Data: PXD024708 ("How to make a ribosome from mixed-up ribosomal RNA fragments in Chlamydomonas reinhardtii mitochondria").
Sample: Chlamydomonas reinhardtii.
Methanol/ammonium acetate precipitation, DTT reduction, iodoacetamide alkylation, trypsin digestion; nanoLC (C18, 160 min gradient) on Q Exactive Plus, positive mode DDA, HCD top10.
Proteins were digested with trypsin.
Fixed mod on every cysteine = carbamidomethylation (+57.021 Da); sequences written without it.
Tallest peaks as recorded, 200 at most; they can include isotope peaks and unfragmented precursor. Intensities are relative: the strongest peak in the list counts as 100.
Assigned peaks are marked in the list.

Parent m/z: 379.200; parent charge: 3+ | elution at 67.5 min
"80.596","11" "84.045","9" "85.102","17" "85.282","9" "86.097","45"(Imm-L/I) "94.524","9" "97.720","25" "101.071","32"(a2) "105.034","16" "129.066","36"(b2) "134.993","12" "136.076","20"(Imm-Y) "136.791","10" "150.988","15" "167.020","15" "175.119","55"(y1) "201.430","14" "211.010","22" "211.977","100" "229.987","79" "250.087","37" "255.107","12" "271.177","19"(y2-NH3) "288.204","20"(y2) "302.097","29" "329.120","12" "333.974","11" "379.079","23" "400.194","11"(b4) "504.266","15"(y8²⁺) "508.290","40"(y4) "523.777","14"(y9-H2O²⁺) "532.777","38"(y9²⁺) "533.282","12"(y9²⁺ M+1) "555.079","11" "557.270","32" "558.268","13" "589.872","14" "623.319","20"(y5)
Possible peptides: {"AGDRLDGYLR": 0.99}
Chemical formula: C48H78N16O16
Calculated monoisotopic mass: 1134.5782 Da
Intensity explained: 40%
Cleavages seen: 7 of 9
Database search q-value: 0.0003
Stretches of unproven order: D3-R4, G7-Y8